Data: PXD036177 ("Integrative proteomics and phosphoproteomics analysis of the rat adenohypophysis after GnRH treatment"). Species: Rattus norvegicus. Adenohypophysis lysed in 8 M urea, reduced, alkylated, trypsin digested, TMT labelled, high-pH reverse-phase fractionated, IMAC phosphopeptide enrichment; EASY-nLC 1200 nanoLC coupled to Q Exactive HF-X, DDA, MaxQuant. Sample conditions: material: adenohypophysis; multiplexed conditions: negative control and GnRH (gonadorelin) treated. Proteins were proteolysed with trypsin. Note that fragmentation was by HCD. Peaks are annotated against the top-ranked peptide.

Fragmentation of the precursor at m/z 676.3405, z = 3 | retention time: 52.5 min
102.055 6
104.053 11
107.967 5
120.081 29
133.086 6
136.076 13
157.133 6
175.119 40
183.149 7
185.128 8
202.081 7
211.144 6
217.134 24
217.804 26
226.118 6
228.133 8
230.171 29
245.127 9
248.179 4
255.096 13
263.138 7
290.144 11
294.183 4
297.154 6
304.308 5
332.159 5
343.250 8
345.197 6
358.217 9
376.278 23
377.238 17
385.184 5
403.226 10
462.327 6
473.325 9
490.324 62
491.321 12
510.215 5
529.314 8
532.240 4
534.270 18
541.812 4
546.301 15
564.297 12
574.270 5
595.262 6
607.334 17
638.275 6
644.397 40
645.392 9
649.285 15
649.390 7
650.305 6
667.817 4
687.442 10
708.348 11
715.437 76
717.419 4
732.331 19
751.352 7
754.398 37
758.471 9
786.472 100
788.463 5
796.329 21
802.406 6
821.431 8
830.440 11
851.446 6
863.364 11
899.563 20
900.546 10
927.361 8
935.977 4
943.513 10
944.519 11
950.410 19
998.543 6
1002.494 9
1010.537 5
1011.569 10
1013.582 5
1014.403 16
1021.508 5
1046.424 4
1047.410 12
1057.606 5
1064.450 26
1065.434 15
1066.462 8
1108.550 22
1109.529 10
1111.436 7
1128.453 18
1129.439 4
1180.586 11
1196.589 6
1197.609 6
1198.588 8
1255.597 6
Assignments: {"y1": 175.12, "y2": 290.14, "y3": 403.23, "y4": 534.27, "y5": 649.29, "y6": 796.33, "y7": 927.36, "y8": 1014.40, "y9": 1128.45, "b1": 377.24, "b2": 490.32, "b4": 644.40, "b5": 715.44, "b6": 786.47, "b7": 899.56, "b8": 1013.58, "y6-CH4SO": 732.33, "y8-CH4SO": 950.41, "y9-CH4SO": 1064.45, "y9-NH3": 1111.44, "a2": 462.33, "a5": 687.44, "a6": 758.47, "int(AL-CO)": 157.13, "int(IP-CO)": 183.15, "int(AL)": 185.13, "int(NS)": 202.08, "int(IP)": 211.14, "int(PGA)": 226.12, "int(LN)": 228.13, "int(PGAA)": 297.15, "imm. M": 104.05, "imm. F": 120.08, "tag ion": 230.17}
ID: (+229.16)-FIPGAALNSMM(+15.99)DMLDR, 95%
PTMs: a TMT 6/10/11-plex tag on the N-terminus and oxidation on M11
Molecular formula: C84[13C]4H144N21[15N]O26S3
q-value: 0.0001
Organism: Rattus norvegicus
Precursor neutral mass: 2026.000 Da